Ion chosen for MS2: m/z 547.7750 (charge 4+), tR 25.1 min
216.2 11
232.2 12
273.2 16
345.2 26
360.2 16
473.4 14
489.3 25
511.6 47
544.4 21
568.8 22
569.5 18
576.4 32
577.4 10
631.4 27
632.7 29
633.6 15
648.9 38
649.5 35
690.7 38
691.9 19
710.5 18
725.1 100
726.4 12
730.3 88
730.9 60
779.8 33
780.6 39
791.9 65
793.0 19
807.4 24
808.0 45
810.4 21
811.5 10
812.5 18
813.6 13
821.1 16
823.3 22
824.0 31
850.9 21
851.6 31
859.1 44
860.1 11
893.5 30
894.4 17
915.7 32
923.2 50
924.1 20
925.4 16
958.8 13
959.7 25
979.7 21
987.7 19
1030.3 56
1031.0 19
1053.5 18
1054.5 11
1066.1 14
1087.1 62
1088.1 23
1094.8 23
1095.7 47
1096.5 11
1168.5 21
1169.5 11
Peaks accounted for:
489.3: y4
576.4: b11++
631.4: b12-H2O++
859.1: y15++
Leading candidate: VVGSESYADKDKDFSAQLTK
Match probability: 90%
Molecular formula: C95H150N24O35
Monoisotopic mass: 2187.0695 Da
Error: +0.6 ppm
Intensity explained: 7%
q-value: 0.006
Stretches of unproven order: V1-E5, S6-D11, K12-A16, Q17-K20

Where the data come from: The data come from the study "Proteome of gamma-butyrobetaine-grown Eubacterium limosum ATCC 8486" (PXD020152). The origin of the sample is Eubacterium limosum. Experimental condition: strain: ATCC 8486; genome: CP019962.1; material: cells; treatment: gamma-butyrobetaine as growth substrate; dose: 50 mM; medium: defined anaerobic low salt medium. The proteins had been digested by trypsin. Instrument | Orbitrap Fusion. Fragment tolerance: 0.5 m/z.